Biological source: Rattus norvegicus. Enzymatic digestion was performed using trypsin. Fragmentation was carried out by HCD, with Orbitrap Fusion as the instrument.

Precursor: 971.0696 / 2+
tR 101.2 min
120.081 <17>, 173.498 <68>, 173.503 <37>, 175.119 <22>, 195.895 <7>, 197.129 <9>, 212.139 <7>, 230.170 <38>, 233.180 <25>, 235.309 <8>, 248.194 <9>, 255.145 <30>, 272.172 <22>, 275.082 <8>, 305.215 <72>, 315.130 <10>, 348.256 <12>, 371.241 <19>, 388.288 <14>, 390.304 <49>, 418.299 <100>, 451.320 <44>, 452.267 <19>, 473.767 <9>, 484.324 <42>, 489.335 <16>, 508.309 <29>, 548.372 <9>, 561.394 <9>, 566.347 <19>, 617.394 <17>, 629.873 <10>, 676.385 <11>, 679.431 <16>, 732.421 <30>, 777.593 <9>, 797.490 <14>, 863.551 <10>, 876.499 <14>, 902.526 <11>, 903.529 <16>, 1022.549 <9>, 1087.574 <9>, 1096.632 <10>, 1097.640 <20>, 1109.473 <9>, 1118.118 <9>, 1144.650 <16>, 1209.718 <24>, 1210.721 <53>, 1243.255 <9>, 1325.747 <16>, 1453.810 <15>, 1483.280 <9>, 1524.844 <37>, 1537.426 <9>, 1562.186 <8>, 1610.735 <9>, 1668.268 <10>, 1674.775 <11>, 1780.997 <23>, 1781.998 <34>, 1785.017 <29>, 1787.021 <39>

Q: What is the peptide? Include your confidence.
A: (+304.21)-IAQDLGLELAELVPR
Confidence: 99%

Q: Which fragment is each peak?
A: {"b_1": 418.299, "whole tag": 305.215, "a_1": 390.304, "y_4": 484.324, "y_2-NH3": 255.145, "b_4": 732.421, "y_11": 1209.718, "y_1": 175.119, "y_2": 272.172, "y_3": 371.241, "b_3": 617.394, "b_2": 489.335, "b_8": 1144.650, "y_7": 797.490, "b_6": 902.526, "y_10": 1096.632, "internal AQD": 315.130}